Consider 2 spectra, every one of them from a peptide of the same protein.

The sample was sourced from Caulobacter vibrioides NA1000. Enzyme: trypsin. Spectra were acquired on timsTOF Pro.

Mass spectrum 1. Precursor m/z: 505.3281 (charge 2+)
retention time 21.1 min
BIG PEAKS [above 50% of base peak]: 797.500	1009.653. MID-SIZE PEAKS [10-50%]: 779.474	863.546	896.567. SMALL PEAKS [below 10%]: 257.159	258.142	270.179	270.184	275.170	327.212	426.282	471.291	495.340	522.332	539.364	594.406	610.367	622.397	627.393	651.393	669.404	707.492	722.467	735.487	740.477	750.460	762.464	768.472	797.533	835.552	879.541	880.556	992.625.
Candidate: IVGIRPVQK
Reliability: confident, 99%
Labelled peaks: {"y2-H2O": 257.159, "y2-NH3": 258.142, "b3": 270.179, "b5^2": 270.184, "y2": 275.170, "int(GIR)": 327.212, "int(VGIR)": 426.282, "y4": 471.291, "b5": 539.364, "y5-NH3": 610.367, "y5": 627.393, "a7": 707.492, "b7": 735.487, "y6": 740.477, "y7": 797.500, "a8": 835.552, "b8": 863.546, "y8-NH3": 879.541, "y8": 896.567, "parent": 1009.653}

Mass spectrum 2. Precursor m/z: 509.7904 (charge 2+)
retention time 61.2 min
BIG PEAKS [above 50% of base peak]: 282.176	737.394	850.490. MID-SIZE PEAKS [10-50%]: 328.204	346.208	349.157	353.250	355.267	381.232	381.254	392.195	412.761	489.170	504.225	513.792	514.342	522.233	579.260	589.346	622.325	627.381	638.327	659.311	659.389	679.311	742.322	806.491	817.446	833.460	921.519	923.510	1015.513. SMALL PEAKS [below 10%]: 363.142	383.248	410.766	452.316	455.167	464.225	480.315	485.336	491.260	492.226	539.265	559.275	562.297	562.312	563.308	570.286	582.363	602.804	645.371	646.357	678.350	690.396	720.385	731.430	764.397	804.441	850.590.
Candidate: PALVVFMNK
Reliability: confident, 99%
Labelled peaks: {"b3": 282.176, "int(VVF)": 346.208, "b4": 381.254, "y3": 392.195, "b5": 480.315, "int(VFMN)": 492.226, "y4-NH3": 522.233, "y4": 539.265, "b6": 627.381, "y5": 638.327, "y6-NH3": 720.385, "y6": 737.394, "y7-NH3": 833.460, "y7": 850.490, "y8": 921.519}

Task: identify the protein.
Elongation factor Tu (tufA, Q99QM0).

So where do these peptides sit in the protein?
PALVVFMNK (129-137), IVGIRPVQK (247-255).

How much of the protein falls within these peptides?
5% of the protein: 18 of 396 residues.